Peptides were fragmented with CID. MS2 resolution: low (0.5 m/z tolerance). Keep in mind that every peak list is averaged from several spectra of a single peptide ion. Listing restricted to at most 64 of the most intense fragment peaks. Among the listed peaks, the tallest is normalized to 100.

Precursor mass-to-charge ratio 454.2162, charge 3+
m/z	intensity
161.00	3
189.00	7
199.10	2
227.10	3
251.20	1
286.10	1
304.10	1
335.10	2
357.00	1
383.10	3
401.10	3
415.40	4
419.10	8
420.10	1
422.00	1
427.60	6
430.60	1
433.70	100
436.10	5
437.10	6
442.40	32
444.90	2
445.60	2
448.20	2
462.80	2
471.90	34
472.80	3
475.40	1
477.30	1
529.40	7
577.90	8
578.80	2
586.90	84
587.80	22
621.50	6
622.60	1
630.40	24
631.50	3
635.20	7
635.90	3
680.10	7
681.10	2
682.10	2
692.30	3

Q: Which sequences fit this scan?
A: TSDDIHNTTATGK
Probability correct: 0.99

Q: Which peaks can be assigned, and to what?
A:
m/z 692.30: y7
m/z 415.40: y8^2+
m/z 471.90: y9^2+
m/z 586.90: y11^2+
m/z 630.40: y12^2+
m/z 189.00: b2
m/z 419.10: b4
m/z 442.40: b8^2+
m/z 577.90: y11-H2O^2+
m/z 401.10: b4-H2O
m/z 433.70: b8-H2O^2+
m/z 161.00: a2
m/z 420.10: b4 isotope

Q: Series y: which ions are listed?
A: y7, y8, y9, y11 and y12.

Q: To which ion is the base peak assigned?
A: Ion: b8-H2O^2+. m/z: 433.70. Corresponds to the first 8 residues (TSDDIHNT), charge 2+ after loss of water.

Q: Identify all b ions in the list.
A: b2, b4 and b8.